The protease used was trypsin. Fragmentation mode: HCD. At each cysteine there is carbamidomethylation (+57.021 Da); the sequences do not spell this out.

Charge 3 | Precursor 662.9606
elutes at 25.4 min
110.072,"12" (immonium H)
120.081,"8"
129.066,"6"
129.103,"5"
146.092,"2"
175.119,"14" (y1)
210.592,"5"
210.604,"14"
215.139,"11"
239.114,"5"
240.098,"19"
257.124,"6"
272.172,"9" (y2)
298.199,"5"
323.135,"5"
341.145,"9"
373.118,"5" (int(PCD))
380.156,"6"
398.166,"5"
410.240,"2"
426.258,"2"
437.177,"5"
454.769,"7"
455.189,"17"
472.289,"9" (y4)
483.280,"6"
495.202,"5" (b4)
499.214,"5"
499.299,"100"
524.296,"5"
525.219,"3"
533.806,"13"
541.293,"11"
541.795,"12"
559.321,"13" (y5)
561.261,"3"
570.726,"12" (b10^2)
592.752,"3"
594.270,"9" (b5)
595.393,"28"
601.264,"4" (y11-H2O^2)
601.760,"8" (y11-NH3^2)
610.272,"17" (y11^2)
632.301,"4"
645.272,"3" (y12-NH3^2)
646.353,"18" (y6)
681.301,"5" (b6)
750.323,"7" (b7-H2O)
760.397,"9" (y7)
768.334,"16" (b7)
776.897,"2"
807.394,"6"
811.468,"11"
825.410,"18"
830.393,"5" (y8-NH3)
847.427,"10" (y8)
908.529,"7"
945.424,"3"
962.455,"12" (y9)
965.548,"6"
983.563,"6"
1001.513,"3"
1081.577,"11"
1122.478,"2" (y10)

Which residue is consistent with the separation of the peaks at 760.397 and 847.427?
That is a gap of 87.030, so it matches serine (S) (residue mass 87.032).

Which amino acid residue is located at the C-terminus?
That is arginine (R).

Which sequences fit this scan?
PMEHVSSPCDSNSSSLPR
Certainty: confident, 99%

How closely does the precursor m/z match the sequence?
Theory gives m/z 662.9597; the error is then +1.4 ppm.

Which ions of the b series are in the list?
b4, b5, b6, b7 and b10.

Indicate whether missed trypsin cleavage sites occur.
No missed cleavages.